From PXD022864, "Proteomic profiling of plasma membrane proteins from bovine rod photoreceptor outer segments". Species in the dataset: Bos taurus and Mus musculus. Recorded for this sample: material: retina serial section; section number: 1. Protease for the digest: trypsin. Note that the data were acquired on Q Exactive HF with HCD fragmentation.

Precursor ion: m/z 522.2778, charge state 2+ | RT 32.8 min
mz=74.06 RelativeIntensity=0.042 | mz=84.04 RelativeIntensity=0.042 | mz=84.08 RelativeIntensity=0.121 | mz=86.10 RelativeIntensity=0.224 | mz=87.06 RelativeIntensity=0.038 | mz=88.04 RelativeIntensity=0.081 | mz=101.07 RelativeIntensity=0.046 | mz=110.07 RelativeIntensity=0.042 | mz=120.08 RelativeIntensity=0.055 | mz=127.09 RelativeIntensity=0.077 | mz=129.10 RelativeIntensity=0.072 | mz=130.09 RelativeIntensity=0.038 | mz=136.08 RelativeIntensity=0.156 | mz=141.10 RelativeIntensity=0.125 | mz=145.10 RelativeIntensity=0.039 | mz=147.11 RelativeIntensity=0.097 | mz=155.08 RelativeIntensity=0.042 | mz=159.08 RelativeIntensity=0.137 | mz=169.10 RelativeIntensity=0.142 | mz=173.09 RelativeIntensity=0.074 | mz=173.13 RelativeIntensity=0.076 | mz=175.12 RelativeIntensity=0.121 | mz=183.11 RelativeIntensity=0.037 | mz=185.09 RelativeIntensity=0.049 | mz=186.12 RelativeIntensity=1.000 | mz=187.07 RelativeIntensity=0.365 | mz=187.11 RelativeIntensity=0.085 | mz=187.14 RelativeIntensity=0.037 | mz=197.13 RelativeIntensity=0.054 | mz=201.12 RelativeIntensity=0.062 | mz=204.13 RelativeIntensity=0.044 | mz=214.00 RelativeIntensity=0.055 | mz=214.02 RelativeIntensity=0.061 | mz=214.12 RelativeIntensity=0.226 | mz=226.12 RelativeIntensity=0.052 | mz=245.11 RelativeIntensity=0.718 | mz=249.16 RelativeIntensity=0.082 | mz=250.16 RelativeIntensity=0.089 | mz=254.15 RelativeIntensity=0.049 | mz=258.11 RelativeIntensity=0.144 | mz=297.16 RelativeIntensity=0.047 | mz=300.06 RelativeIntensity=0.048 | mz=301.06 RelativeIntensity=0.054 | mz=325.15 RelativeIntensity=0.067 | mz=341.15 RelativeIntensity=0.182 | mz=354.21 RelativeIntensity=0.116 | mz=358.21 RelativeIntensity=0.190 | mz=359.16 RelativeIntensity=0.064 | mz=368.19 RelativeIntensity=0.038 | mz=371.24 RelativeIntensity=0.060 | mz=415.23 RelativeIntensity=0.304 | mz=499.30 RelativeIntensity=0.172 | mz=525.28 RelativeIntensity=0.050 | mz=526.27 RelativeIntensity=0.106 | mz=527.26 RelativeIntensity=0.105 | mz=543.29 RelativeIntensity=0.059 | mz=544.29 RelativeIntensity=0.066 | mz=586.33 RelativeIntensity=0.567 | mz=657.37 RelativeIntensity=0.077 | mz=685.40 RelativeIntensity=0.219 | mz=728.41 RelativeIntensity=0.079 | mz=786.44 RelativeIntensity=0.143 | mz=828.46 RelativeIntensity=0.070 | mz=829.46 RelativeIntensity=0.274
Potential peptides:
1) DAATVSGAPVR - confident, 99%
Formula: C43H74N14O16; Theoretical neutral mass: 1042.5407 Da; Share of listed intensity explained: 30%; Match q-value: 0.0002; Protein: Retinitis pigmentosa 1-like 1 protein (Rp1l1, Q8CGM2); Position in protein: 1548-1558; Species: Mus musculus; Stretches of unproven order: D1-A2, G7-A8, P9-V10
Ion assignments:
mz=74.06 RelativeIntensity=0.042 label=Imm-T | mz=84.04 RelativeIntensity=0.042 label=? | mz=84.08 RelativeIntensity=0.121 label=? | mz=86.10 RelativeIntensity=0.224 label=? | mz=87.06 RelativeIntensity=0.038 label=? | mz=88.04 RelativeIntensity=0.081 label=a1 | mz=101.07 RelativeIntensity=0.046 label=? | mz=110.07 RelativeIntensity=0.042 label=? | mz=120.08 RelativeIntensity=0.055 label=? | mz=127.09 RelativeIntensity=0.077 label=? | mz=129.10 RelativeIntensity=0.072 label=? | mz=130.09 RelativeIntensity=0.038 label=? | mz=136.08 RelativeIntensity=0.156 label=? | mz=141.10 RelativeIntensity=0.125 label=? | mz=145.10 RelativeIntensity=0.039 label=? | mz=147.11 RelativeIntensity=0.097 label=? | mz=155.08 RelativeIntensity=0.042 label=? | mz=159.08 RelativeIntensity=0.137 label=a2 | mz=169.10 RelativeIntensity=0.142 label=? | mz=173.09 RelativeIntensity=0.074 label=? | mz=173.13 RelativeIntensity=0.076 label=? | mz=175.12 RelativeIntensity=0.121 label=y1 | mz=183.11 RelativeIntensity=0.037 label=? | mz=185.09 RelativeIntensity=0.049 label=? | mz=186.12 RelativeIntensity=1.000 label=? | mz=187.07 RelativeIntensity=0.365 label=b2 | mz=187.11 RelativeIntensity=0.085 label=? | mz=187.14 RelativeIntensity=0.037 label=? | mz=197.13 RelativeIntensity=0.054 label=? | mz=201.12 RelativeIntensity=0.062 label=? | mz=204.13 RelativeIntensity=0.044 label=? | mz=214.00 RelativeIntensity=0.055 label=? | mz=214.02 RelativeIntensity=0.061 label=? | mz=214.12 RelativeIntensity=0.226 label=? | mz=226.12 RelativeIntensity=0.052 label=int(GAP) | mz=245.11 RelativeIntensity=0.718 label=? | mz=249.16 RelativeIntensity=0.082 label=? | mz=250.16 RelativeIntensity=0.089 label=? | mz=254.15 RelativeIntensity=0.049 label=? | mz=258.11 RelativeIntensity=0.144 label=b3 | mz=297.16 RelativeIntensity=0.047 label=? | mz=300.06 RelativeIntensity=0.048 label=? | mz=301.06 RelativeIntensity=0.054 label=? | mz=325.15 RelativeIntensity=0.067 label=? | mz=341.15 RelativeIntensity=0.182 label=b4-H2O | mz=354.21 RelativeIntensity=0.116 label=y3-NH3 | mz=358.21 RelativeIntensity=0.190 label=? | mz=359.16 RelativeIntensity=0.064 label=b4 | mz=368.19 RelativeIntensity=0.038 label=? | mz=371.24 RelativeIntensity=0.060 label=y3 | mz=415.23 RelativeIntensity=0.304 label=? | mz=499.30 RelativeIntensity=0.172 label=y5 | mz=525.28 RelativeIntensity=0.050 label=? | mz=526.27 RelativeIntensity=0.106 label=? | mz=527.26 RelativeIntensity=0.105 label=? | mz=543.29 RelativeIntensity=0.059 label=? | mz=544.29 RelativeIntensity=0.066 label=? | mz=586.33 RelativeIntensity=0.567 label=y6 | mz=657.37 RelativeIntensity=0.077 label=? | mz=685.40 RelativeIntensity=0.219 label=y7 | mz=728.41 RelativeIntensity=0.079 label=? | mz=786.44 RelativeIntensity=0.143 label=y8 | mz=828.46 RelativeIntensity=0.070 label=? | mz=829.46 RelativeIntensity=0.274 label=?
Another precursor seems to contribute: NVTAIQGPGGK (2+), giving y1 147.11, y2 204.13, b2 214.12, y4 358.21, y5 415.23, y6 543.29, y9 828.46